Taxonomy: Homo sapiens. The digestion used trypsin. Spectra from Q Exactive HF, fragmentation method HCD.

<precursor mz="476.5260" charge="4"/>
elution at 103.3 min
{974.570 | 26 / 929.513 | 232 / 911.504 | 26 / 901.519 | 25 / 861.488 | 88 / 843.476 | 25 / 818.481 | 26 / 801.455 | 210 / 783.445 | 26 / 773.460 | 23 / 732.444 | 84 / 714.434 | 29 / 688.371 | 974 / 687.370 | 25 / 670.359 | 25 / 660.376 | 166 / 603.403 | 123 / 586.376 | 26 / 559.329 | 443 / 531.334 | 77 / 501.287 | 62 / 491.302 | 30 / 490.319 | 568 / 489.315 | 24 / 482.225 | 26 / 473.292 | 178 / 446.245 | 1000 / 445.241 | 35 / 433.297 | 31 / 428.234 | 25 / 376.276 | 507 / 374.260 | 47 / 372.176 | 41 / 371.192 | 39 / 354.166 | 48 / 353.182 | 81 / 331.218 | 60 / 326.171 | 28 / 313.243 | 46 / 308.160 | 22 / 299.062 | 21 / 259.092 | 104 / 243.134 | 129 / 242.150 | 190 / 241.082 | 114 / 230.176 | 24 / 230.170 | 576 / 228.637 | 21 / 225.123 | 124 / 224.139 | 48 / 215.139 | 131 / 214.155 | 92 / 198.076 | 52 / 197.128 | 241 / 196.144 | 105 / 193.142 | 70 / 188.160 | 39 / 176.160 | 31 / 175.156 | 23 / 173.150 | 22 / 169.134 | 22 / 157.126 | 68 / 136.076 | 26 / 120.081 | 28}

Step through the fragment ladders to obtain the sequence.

Given a precursor m/z of 476.5260 and a charge of 4+, the neutral mass equals 1902.075 Da.

From the C-terminus, the y series, with water plus one proton (19.018) as its origin:
y1 376.276: +357.258 = K(+229.16)
y2 490.319: +114.043 = N
y3 603.403: +113.084 = L/I
y4 732.444: +129.041 = E
y5 861.488: +129.044 = E
y6 974.570: +113.082 = L/I
From the last y ion to the whole peptide (MH+): 928.51 = a stretch of undetermined residues

b ladder as read from the N-terminus, with a proton (1.007) as the base:
b1 331.218: +330.211 = T with the terminal +229.16
b2 446.245: +115.027 = D
b3 559.329: +113.084 = L/I
b4 688.371: +129.042 = E
b5 801.455: +113.084 = L/I
b6 929.513: +128.058 = Q

Answer: the peptide is [TMT6plex]-TDLEIQIEELNK[TMT6plex], with calculated mass 1902.072 Da. The steps do not tell L from I, so the letters chosen there are not shown by the ladders.

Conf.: confident
Ions assigned: int IQ-CO at 214.155, int LE-CO at 215.139, int LE-H2O at 225.123, cleaved tag at 230.170, int EE-H2O at 241.082, int IQ at 242.150, int LE at 243.134, int EE at 259.092, b1+ at 331.218, int EIQ-H2O at 353.182, int IEE-H2O at 354.166, int EIQ at 371.192, int IEE at 372.176, y1+ at 376.276, b2-H2O+ at 428.234, b2+ at 446.245, y2-NH3+ at 473.292, y2+ at 490.319, a3+ at 531.334, b3+ at 559.329, y3-NH3+ at 586.376, y3+ at 603.403, a4+ at 660.376, b4-H2O+ at 670.359, b4+ at 688.371, y4-H2O+ at 714.434, y4+ at 732.444, a5+ at 773.460, b5-H2O+ at 783.445, b5+ at 801.455, y5-H2O+ at 843.476, y5+ at 861.488, a6+ at 901.519, b6-H2O+ at 911.504, b6+ at 929.513, y6+ at 974.570